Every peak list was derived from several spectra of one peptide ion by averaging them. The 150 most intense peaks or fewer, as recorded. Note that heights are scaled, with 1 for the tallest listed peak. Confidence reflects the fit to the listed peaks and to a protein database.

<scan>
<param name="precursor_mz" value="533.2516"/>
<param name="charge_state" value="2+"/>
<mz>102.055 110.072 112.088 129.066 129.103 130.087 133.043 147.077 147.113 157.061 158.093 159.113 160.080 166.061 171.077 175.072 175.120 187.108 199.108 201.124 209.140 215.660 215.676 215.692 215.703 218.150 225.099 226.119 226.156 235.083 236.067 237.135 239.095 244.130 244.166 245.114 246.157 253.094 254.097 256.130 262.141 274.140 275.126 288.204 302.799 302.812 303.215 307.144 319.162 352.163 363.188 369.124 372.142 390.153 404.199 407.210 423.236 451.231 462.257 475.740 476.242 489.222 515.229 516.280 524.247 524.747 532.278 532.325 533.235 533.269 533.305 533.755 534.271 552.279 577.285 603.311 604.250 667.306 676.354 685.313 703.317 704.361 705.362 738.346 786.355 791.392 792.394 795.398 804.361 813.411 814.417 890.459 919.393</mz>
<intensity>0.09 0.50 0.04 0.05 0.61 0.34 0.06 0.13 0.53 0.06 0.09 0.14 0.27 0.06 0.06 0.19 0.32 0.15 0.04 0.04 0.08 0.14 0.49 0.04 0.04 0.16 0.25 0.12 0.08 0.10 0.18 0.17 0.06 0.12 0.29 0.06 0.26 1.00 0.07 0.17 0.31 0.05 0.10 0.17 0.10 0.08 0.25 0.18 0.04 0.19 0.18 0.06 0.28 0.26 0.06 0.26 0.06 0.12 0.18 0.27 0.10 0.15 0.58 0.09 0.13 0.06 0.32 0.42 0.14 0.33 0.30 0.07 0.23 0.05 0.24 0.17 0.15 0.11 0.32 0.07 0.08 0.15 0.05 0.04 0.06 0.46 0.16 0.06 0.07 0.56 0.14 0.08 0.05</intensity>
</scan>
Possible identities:
1. DHHVDVTDK 99%
Formula: C44H68N14O17
Monoisotopic mass: 1064.4887 Da
Intensity explained: 49%
Backbone bonds with an ion: 8 of 8
Order not shown by the fragments: none
Annotated peaks: 110.072 is immonium H; 129.103 is y(1)-H2O; 130.087 is y(1)-NH3; 147.113 is y(1); 201.124 is int VT; 209.140 is int HV-CO; 225.099 is a(2); 235.083 is b(2)-H2O; 237.135 is int HV; 244.130 is y(2)-H2O; 245.114 is b(4)^2; 253.094 is b(2); 254.097 is b(2)+i; 262.141 is y(2); 275.126 is int HH; 352.163 is b(6)^2; 363.188 is y(3); 372.142 is b(3)-H2O; 390.153 is b(3); 407.210 is y(7)^2; 451.231 is int HVDV; 462.257 is y(4); 475.740 is y(8)^2; 476.242 is y(8)^2+i; 489.222 is b(4); 524.247 is p-H2O^2; 524.747 is p-H2O^2+i; 577.285 is y(5); 604.250 is b(5); 676.354 is y(6); 685.313 is b(6)-H2O; 703.317 is b(6); 786.355 is b(7)-H2O; 795.398 is y(7)-H2O; 804.361 is b(7); 813.411 is y(7); 814.417 is y(7)+i; 919.393 is b(8)

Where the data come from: Taxonomy: Escherichia coli. Fragmentation technique: HCD.